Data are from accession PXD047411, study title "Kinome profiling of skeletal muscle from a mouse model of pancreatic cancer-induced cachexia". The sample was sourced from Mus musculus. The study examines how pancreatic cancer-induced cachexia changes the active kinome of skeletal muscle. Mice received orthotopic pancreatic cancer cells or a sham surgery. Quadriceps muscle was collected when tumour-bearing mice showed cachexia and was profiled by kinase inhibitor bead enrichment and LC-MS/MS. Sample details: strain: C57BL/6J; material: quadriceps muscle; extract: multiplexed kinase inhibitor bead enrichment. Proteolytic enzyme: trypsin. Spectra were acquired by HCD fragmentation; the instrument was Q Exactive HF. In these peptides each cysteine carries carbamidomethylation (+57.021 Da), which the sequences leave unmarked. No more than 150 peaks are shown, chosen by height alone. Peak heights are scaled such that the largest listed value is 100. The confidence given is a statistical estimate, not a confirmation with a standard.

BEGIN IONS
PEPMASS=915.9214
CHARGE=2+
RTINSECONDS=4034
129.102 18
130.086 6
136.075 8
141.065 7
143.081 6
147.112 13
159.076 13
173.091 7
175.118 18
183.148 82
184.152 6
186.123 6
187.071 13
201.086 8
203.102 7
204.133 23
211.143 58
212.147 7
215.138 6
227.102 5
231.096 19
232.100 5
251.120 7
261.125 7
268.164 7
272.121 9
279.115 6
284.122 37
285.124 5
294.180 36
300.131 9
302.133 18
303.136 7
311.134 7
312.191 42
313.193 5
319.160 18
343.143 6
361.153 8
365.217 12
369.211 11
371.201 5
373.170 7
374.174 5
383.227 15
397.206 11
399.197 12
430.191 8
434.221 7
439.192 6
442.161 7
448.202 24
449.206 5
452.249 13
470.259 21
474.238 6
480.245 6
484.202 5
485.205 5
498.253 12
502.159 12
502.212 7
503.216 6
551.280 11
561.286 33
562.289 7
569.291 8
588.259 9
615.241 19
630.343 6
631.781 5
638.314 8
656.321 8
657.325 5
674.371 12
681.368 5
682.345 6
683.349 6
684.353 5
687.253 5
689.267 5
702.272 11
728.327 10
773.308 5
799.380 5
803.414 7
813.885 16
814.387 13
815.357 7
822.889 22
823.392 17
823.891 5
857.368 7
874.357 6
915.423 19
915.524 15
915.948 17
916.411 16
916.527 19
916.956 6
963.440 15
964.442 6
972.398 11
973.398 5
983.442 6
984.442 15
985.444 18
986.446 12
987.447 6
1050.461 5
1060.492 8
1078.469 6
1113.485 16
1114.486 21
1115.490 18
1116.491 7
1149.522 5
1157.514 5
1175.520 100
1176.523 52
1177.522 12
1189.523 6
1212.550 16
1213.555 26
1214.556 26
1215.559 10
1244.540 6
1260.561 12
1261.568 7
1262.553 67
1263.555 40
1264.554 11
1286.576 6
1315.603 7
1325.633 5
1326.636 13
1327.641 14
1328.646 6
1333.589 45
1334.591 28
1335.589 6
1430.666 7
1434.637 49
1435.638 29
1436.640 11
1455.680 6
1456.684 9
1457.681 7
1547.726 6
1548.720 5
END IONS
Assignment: GEPLTASPDCEIIEDGK (secure)
Modified residues: only the fixed ones
Elemental formula: C76H123N19O31S
Precursor error: -3.9 ppm
Intensity explained: 63%
Backbone bonds with an ion: 15 of 16
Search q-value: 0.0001
Protein: Titin (Ttn, A2ASS6)
Organism: Mus musculus
Residues whose order the peaks leave open: G1-E2
Annotated peaks: 129.102 y1-H2O, 130.086 y1-NH3, 147.112 y1, 159.076 a2, 173.091 internal TA, 183.148 internal PL-CO, 184.152 internal PL-CO 13C, 186.123 y2-H2O, 187.071 b2, 204.133 y2, 211.143 internal PL, 212.147 internal PL 13C, 215.138 internal LT, 227.102 internal EP, 284.122 b3, 285.124 b3 13C, 294.180 internal PLT-H2O, 302.133 y3-NH3, 303.136 y3-NH3 13C, 312.191 internal PLT, 313.193 internal PLT 13C, 319.160 y3, 369.211 a4, 383.227 internal PLTA, 397.206 b4, 430.191 y4-H2O, 448.202 y4, 449.206 y4 13C, 470.259 a5, 480.245 b5-H2O, 498.253 b5, 502.159 internal PDCE, 551.280 b6-H2O, 561.286 y5, 562.289 y5 13C, 569.291 b6, 588.259 y10(2+), 615.241 internal PDCEI, 631.781 y11(2+), 638.314 b7-H2O, 656.321 b7, 657.325 b7 13C, 674.371 y6, 728.327 internal PDCEII, 803.414 y7, 813.885 y15-H2O(2+), 814.387 y15-H2O(2+) 13C, 822.889 y15(2+), 823.392 y15(2+) 13C, 823.891 y15(2+) 13C2, 963.440 y8, 964.442 y8 13C, 1078.469 y9, 1157.514 y10-H2O, 1175.520 y10, 1176.523 y10 13C, 1177.522 y10 13C2, 1244.540 y11-H2O, 1262.553 y11, 1263.555 y11 13C, 1264.554 y11 13C2, 1333.589 y12, 1334.591 y12 13C, 1335.589 y12 13C2, 1434.637 y13, 1435.638 y13 13C, 1436.640 y13 13C2, 1547.726 y14, 1548.720 y14 13C
Probable co-eluting peptide: EAQAGLAEAQEDLEAER (2+, m/z 915.43): 175.118 y1, 201.086 b2, 1060.492 y9, 1189.523 y10, 1260.561 y11, 1430.666 y13